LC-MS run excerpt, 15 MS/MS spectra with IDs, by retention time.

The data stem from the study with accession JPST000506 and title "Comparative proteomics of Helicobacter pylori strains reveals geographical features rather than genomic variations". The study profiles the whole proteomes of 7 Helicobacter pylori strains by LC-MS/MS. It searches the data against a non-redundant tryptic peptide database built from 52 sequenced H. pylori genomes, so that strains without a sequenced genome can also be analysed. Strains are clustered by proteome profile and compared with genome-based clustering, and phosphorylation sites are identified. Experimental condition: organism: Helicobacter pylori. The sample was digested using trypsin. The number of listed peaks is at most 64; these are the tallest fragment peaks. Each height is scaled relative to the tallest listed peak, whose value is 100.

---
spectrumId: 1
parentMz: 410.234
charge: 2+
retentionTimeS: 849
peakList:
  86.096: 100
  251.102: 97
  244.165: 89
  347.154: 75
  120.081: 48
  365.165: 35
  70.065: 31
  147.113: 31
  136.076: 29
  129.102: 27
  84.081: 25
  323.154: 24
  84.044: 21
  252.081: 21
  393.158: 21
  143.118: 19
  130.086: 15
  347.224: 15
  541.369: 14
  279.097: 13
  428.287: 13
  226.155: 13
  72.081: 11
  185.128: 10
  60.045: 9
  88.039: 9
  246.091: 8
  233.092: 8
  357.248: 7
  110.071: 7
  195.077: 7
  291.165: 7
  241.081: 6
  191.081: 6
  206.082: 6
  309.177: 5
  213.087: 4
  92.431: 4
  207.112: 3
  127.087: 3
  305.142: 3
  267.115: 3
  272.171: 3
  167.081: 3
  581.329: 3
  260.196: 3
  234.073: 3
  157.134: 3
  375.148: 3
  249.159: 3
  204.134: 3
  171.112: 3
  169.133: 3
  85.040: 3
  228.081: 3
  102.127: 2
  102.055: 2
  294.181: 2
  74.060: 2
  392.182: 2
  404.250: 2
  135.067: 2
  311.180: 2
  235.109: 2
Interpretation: DYIALPK - 0.98
Calculated mass: 818.4538 Da
Labelled peaks: {"70.07": "imm P", "84.08": "imm K-NH3", "86.10": "imm L/I", "88.04": "a(1)", "129.10": "y(1)-H2O", "130.09": "y(1)-NH3", "136.08": "imm Y", "147.11": "y(1)", "157.13": "IA-CO internal", "185.13": "IA internal", "226.16": "y(2)-H2O", "244.17": "y(2)", "251.10": "a(2)", "279.10": "b(2)", "357.25": "y(3)", "392.18": "b(3)", "428.29": "y(4)", "541.37": "y(5)"}

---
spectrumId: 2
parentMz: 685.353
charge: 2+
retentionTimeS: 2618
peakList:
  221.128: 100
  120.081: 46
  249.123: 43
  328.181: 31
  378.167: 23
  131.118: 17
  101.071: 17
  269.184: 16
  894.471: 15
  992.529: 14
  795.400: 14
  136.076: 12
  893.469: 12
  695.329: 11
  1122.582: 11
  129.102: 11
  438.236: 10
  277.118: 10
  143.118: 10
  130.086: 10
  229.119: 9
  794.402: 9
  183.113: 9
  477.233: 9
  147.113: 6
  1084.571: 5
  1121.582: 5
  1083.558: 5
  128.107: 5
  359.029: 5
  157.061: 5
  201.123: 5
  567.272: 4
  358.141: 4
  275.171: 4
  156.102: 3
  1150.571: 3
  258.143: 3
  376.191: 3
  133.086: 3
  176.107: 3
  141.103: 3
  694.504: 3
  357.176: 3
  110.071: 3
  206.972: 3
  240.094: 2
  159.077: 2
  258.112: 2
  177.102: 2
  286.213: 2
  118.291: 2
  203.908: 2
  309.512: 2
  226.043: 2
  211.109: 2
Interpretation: TFEVVVQEYQK - 0.99
Calculated mass: 1368.6925 Da
Labelled peaks: {"101.07": "imm Q", "120.08": "imm F", "129.10": "y(1)-H2O", "130.09": "y(1)-NH3", "136.08": "imm Y", "147.11": "y(1)", "201.12": "EV-CO internal", "211.11": "EV-H2O internal", "221.13": "a(2)", "229.12": "EV internal", "249.12": "b(2)", "258.14": "y(2)-NH3", "275.17": "y(2)", "277.12": "FE internal", "357.18": "VQE internal", "378.17": "b(3)", "438.24": "y(3)", "477.23": "b(4)", "567.27": "y(4)", "695.33": "y(5)", "794.40": "y(6)", "893.47": "y(7)", "992.53": "y(8)", "1121.58": "y(9)"}

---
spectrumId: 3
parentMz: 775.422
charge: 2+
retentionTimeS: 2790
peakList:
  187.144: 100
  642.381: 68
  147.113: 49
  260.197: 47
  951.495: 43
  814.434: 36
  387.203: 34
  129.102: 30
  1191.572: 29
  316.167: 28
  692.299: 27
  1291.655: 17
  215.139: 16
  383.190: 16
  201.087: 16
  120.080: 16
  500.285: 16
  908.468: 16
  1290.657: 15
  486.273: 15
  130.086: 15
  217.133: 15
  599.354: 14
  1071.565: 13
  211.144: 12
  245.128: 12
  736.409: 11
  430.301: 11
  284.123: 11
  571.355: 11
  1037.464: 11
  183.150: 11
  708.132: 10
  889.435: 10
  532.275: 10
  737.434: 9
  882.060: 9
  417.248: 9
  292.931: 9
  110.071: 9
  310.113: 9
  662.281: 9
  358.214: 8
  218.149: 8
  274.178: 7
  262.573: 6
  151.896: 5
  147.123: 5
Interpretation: LPFAAVHGDPDAVIK - 0.99
Calculated mass: 1548.8300 Da
Labelled peaks: {"110.07": "imm H", "120.08": "imm F", "129.10": "y(1)-H2O", "130.09": "y(1)-NH3", "147.11": "y(1)", "183.15": "a(2)", "211.14": "b(2)", "217.13": "PF-CO internal", "245.13": "PF internal", "260.20": "y(2)", "284.12": "PDA internal", "310.11": "HGD internal", "316.17": "PFA internal", "358.21": "b(3)", "383.19": "PDAV internal", "387.20": "PFAA internal", "430.30": "y(4)", "486.27": "PFAAV internal", "500.29": "b(5)", "599.35": "b(6)", "642.38": "y(6)", "736.41": "b(7)", "814.43": "y(8)", "908.47": "b(9)", "951.50": "y(9)", "1191.57": "b(12)", "1290.66": "b(13)", "1291.66": "b(13) iso1"}

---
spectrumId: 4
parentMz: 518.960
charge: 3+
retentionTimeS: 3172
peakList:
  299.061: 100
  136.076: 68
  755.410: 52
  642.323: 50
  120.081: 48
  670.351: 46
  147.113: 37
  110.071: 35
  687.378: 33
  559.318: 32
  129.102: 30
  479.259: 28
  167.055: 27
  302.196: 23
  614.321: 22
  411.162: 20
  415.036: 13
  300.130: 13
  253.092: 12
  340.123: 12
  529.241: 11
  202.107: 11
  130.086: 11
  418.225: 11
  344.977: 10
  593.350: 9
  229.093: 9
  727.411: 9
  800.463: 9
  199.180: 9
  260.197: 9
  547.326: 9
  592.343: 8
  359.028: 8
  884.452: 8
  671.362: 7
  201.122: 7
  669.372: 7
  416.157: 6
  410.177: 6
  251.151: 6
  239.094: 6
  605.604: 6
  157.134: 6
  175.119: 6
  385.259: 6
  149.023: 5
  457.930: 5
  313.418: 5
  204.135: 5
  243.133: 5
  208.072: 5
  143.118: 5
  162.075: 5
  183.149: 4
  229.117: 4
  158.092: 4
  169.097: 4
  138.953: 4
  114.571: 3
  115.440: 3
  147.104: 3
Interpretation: LLHDYLLQNNALK - 0.99
Calculated mass: 1553.8566 Da
Labelled peaks: {"110.07": "imm H", "129.10": "y(1)-H2O", "130.09": "y(1)-NH3", "136.08": "imm Y", "147.11": "y(1)", "199.18": "a(2)", "229.09": "NN internal", "251.15": "LH internal", "253.09": "HD internal", "260.20": "y(2)", "300.13": "NNA internal", "416.16": "HDY internal", "479.26": "b(4)", "529.24": "LHDY internal", "559.32": "y(5)", "642.32": "b(5)", "670.35": "y(6)-NH3", "687.38": "y(6)", "727.41": "a(6)", "755.41": "b(6)", "800.46": "y(7)"}

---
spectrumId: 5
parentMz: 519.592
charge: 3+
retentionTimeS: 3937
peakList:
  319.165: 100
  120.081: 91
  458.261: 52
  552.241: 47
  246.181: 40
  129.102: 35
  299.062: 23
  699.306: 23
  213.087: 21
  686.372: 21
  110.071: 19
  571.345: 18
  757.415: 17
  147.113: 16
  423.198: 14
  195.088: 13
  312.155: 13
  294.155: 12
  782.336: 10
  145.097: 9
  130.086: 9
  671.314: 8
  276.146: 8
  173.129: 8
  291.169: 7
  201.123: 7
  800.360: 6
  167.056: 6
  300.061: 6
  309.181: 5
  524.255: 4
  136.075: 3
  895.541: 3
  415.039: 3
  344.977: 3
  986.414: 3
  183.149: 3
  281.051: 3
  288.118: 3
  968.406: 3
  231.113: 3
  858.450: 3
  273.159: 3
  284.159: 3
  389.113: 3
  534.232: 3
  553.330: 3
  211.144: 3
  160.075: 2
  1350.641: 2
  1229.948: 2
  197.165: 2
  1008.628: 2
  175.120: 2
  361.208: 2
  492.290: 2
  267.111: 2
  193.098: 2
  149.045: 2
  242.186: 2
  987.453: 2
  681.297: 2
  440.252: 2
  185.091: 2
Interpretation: HGVEEFTADIPDVK - 0.99
Calculated mass: 1555.7518 Da
Labelled peaks: {"110.07": "imm H", "120.08": "imm F", "129.10": "y(1)-H2O", "130.09": "y(1)-NH3", "147.11": "y(1)", "183.15": "IP-CO internal", "185.09": "PD-CO internal", "195.09": "b(2)", "211.14": "IP internal", "213.09": "PD internal", "246.18": "y(2)", "276.15": "b(3)-H2O", "288.12": "TAD internal", "294.16": "b(3)", "312.16": "PDV internal", "361.21": "y(3)", "423.20": "b(4)", "440.25": "y(4)-H2O", "458.26": "y(4)", "534.23": "b(5)-H2O", "552.24": "b(5)", "553.33": "y(5)-H2O", "571.35": "y(5)", "671.31": "a(6)", "681.30": "b(6)-H2O", "686.37": "y(6)", "699.31": "b(6)", "757.42": "y(7)", "800.36": "b(7)", "858.45": "y(8)", "968.41": "b(9)-H2O", "986.41": "b(9)"}

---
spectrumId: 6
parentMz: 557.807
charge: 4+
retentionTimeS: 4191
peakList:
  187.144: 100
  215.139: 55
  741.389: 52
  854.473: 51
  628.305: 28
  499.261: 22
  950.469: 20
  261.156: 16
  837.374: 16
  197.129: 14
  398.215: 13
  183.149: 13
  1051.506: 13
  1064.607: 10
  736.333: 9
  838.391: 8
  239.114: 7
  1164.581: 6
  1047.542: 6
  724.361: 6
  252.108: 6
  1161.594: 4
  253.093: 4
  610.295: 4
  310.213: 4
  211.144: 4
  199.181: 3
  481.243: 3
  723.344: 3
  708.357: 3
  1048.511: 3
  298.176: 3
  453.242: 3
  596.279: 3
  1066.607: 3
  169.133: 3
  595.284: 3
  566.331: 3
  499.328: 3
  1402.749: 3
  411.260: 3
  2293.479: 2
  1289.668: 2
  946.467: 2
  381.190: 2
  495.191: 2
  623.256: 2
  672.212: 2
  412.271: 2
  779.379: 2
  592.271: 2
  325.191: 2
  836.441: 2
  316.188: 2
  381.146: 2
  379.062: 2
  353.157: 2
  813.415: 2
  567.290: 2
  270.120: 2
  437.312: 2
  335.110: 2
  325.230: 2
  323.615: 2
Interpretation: ITLTLQDHQNPLILETHNK - 0.90
Calculated mass: 2227.1961 Da
Labelled peaks: {"183.15": "PL-CO internal", "187.14": "a(2)", "197.13": "b(2)-H2O", "211.14": "PL internal", "215.14": "b(2)", "239.11": "TH internal", "252.11": "HN internal", "253.09": "DH internal", "261.16": "y(2)", "298.18": "TLT-H2O internal", "310.21": "b(3)-H2O", "316.19": "TLT internal", "353.16": "THN internal", "381.19": "y(3)-NH3", "398.22": "y(3)", "411.26": "b(4)-H2O", "437.31": "PLIL internal", "453.24": "b(8)-NH3++", "481.24": "LETH internal", "495.19": "DHQN internal", "499.26": "y(4)", "610.30": "y(5)-H2O", "628.31": "y(5)", "724.36": "y(6)-NH3", "741.39": "y(6)", "854.47": "y(7)", "1064.61": "y(9)"}

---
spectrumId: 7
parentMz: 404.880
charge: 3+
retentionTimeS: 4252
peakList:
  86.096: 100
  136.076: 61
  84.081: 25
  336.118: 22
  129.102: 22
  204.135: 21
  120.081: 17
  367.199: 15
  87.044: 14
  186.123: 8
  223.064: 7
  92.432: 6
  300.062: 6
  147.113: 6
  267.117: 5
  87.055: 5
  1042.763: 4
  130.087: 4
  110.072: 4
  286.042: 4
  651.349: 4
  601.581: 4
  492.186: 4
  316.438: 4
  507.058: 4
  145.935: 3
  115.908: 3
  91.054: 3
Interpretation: DGYLIANVYGK - 0.99
Calculated mass: 1211.6186 Da
Labelled peaks: {"84.08": "imm K-NH3", "86.10": "imm L/I", "87.06": "imm N", "129.10": "y(1)-H2O", "130.09": "y(1)-NH3", "136.08": "imm Y", "147.11": "y(1)", "186.12": "y(2)-H2O", "204.14": "y(2)", "336.12": "b(3)", "367.20": "y(3)", "651.35": "y(6)"}

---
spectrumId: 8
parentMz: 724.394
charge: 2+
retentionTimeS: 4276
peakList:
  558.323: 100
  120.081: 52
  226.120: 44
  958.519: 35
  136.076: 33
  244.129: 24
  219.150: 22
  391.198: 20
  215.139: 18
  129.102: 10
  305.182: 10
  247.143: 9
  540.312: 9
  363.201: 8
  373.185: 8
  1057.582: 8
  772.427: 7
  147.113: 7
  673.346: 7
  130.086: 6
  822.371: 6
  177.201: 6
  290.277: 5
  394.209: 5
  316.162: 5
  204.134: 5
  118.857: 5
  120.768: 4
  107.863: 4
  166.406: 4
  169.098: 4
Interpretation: GSVFVSVVDPGVGTK - 0.99
Calculated mass: 1446.7718 Da
Labelled peaks: {"120.08": "imm F", "129.10": "y(1)-H2O", "130.09": "y(1)-NH3", "147.11": "y(1)", "219.15": "VF-CO internal", "226.12": "b(3)-H2O", "244.13": "b(3)", "247.14": "VF internal", "305.18": "y(3)", "363.20": "a(4)", "373.19": "b(4)-H2O", "391.20": "b(4)", "540.31": "y(6)-H2O", "558.32": "y(6)", "673.35": "y(7)", "958.52": "y(10)", "1057.58": "y(11)"}

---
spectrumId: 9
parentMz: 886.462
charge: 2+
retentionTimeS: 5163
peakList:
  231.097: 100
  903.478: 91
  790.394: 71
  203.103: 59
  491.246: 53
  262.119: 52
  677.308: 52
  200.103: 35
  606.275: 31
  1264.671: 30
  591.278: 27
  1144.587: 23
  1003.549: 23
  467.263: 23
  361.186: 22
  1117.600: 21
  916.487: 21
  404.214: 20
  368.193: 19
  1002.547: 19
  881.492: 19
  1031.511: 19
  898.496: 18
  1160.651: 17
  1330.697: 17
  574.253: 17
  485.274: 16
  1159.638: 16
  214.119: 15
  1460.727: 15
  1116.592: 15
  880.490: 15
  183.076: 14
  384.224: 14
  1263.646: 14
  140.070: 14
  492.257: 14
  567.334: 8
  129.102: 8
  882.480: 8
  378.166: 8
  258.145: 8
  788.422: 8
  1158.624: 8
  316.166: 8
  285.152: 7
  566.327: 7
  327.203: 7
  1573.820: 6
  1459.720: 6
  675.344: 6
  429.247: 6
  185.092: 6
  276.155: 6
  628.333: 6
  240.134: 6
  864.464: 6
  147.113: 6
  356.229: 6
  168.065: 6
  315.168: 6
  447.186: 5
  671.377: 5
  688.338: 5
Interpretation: AQIESVLDQLNEREK - 0.90
Calculated mass: 1770.9112 Da
Labelled peaks: {"129.10": "y(1)-H2O", "147.11": "y(1)", "183.08": "b(2)-NH3", "200.10": "b(2)", "258.15": "y(2)-H2O", "276.16": "y(2)", "628.33": "b(6)", "675.34": "y(5)", "788.42": "y(6)", "916.49": "y(7)", "1031.51": "y(8)", "1144.59": "y(9)", "1330.70": "y(11)", "1459.72": "y(12)"}

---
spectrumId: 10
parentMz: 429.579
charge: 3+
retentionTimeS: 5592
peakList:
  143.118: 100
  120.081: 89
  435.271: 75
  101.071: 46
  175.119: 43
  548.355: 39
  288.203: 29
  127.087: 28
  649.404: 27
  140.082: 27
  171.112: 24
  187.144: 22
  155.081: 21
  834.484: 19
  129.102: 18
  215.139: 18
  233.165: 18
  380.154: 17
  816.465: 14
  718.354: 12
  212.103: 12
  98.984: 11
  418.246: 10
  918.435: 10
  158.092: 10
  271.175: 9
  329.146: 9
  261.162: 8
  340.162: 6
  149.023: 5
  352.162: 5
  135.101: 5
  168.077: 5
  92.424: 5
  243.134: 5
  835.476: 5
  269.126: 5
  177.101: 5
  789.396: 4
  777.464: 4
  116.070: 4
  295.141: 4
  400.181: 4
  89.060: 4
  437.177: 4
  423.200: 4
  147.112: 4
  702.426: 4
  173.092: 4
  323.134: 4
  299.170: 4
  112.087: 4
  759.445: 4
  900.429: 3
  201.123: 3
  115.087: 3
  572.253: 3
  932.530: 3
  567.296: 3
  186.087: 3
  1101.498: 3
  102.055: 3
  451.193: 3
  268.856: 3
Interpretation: GLQGPGGATLFLR - 0.99
Calculated mass: 1285.7143 Da
Labelled peaks: {"101.07": "imm Q", "112.09": "imm R-NH3", "120.08": "imm F", "127.09": "GP-CO internal", "143.12": "a(2)", "155.08": "GP internal", "158.09": "y(1)-NH3", "171.11": "b(2)", "173.09": "AT internal", "175.12": "y(1)", "186.09": "QG internal", "187.14": "TL-CO internal", "212.10": "GPG internal", "215.14": "TL internal", "233.17": "LF-CO internal", "261.16": "LF internal", "269.13": "GPGG internal", "271.18": "a(3)", "288.20": "y(2)", "299.17": "b(3)", "340.16": "QGPG internal", "418.25": "y(3)-NH3", "435.27": "y(3)", "548.36": "y(4)", "649.40": "y(5)", "702.43": "y(6)-H2O", "759.45": "y(7)-H2O", "777.46": "y(7)", "816.47": "y(8)-H2O", "834.48": "y(8)"}

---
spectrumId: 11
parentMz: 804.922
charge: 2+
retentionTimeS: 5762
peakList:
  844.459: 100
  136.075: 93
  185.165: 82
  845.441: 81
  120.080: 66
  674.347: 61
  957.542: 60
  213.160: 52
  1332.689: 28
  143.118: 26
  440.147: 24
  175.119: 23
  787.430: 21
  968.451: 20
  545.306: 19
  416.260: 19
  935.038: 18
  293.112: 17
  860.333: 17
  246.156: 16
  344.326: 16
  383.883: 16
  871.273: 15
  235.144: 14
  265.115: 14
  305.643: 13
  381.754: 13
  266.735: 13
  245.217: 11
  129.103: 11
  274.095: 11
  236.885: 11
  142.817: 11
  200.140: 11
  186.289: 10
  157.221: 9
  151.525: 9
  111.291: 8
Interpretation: IVYEM[Oxidation]LGIEEGLAR - 0.99
Calculated mass: 1607.8229 Da
Labelled peaks: {"136.08": "imm Y", "175.12": "y(1)", "185.17": "a(2)", "213.16": "b(2)", "246.16": "y(2)", "293.11": "YE internal", "416.26": "y(4)", "440.15": "YEM[Oxidation] internal", "545.31": "y(5)", "674.35": "y(6)", "787.43": "y(7)", "844.46": "y(8)", "957.54": "y(9)", "1332.69": "y(12)-CH4SO"}

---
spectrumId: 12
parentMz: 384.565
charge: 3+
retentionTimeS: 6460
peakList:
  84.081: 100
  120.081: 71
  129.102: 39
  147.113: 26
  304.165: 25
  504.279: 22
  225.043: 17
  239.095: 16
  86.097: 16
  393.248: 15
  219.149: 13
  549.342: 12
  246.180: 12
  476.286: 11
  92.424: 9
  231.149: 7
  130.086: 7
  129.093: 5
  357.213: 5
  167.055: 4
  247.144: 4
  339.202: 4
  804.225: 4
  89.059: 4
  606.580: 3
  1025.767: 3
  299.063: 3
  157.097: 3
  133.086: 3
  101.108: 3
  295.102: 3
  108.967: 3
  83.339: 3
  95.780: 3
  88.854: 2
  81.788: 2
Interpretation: KLDFVGVFVK - 0.99
Calculated mass: 1150.6750 Da
Labelled peaks: {"84.08": "imm K-NH3", "86.10": "imm L/I", "101.11": "a(1)", "120.08": "imm F", "129.10": "y(1)-H2O", "130.09": "y(1)-NH3", "147.11": "y(1)", "246.18": "y(2)", "304.17": "FVG internal", "339.20": "b(3)-H2O", "357.21": "b(3)", "393.25": "y(3)", "476.29": "a(4)", "504.28": "b(4)", "549.34": "y(5)"}

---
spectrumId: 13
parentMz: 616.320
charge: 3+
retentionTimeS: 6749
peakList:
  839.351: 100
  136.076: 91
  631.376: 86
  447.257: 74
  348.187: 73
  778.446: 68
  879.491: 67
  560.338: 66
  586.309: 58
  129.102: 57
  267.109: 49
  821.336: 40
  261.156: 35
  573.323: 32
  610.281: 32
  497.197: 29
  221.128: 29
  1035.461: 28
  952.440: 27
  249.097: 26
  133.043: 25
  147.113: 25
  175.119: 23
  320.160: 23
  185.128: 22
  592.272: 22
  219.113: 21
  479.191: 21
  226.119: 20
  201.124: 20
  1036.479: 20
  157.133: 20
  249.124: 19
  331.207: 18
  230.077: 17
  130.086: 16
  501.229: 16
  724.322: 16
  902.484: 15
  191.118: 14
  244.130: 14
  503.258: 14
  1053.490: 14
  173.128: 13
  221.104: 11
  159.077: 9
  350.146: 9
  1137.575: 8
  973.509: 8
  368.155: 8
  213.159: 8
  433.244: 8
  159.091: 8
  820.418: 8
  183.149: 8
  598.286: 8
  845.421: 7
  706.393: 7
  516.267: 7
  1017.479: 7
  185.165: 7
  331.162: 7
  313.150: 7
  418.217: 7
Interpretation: IASDNPIYASIEPDITK - 0.90
Calculated mass: 1845.9360 Da
Labelled peaks: {"129.10": "y(1)-H2O", "130.09": "y(1)-NH3", "136.08": "imm Y", "147.11": "y(1)", "157.13": "a(2)", "185.13": "b(2)", "501.23": "b(5)", "573.32": "y(5)", "598.29": "b(6)", "902.48": "y(8)", "973.51": "y(9)"}

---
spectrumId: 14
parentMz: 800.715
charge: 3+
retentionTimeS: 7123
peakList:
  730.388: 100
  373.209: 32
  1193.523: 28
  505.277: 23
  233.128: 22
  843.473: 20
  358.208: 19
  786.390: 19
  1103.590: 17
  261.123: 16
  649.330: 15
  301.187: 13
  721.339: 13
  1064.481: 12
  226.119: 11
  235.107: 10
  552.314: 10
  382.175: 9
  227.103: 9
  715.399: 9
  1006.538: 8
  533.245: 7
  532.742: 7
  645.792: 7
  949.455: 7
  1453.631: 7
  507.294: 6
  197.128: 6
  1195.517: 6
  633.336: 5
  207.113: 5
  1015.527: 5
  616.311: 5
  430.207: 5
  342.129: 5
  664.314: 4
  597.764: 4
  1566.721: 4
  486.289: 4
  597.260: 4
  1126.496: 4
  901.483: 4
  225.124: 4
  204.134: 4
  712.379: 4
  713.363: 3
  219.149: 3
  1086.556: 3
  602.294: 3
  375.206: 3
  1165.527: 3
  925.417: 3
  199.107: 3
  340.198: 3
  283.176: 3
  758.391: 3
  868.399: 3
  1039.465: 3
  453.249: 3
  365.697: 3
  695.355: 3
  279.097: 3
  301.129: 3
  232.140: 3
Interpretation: YAFVQYNNENAANWTQIPEK - 0.90
Calculated mass: 2399.1182 Da
Labelled peaks: {"207.11": "a(2)", "235.11": "b(2)", "358.21": "y(6)++", "373.21": "y(3)", "382.18": "b(3)", "486.29": "y(4)", "715.40": "y(6)", "868.40": "b(7)-H2O", "901.48": "y(7)", "1015.53": "y(8)", "1086.56": "y(9)"}

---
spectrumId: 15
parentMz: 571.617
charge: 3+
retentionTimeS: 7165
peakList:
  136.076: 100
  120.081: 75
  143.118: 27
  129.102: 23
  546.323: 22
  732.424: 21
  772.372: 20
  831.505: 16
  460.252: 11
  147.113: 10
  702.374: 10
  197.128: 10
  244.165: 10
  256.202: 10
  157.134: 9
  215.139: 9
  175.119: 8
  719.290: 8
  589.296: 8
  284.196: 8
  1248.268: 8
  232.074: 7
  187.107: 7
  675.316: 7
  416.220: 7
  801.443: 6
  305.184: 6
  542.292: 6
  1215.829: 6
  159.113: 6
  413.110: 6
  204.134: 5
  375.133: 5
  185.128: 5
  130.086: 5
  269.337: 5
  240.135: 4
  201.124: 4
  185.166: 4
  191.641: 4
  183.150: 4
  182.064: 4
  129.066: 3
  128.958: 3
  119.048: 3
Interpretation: AC[Carbamidomethyl]VDC[Carbamidomethyl]LYVSVLQTGK - 0.99
Calculated mass: 1711.8273 Da
Labelled peaks: {"129.10": "y(1)-H2O", "130.09": "y(1)-NH3", "136.08": "imm Y", "147.11": "y(1)", "187.11": "y(2)-NH3", "204.13": "y(2)", "232.07": "b(2)", "305.18": "y(3)", "375.13": "C[Carbamidomethyl]VD internal", "416.22": "y(4)-NH3", "546.32": "y(5)", "719.29": "b(6)", "732.42": "y(7)", "831.51": "y(8)"}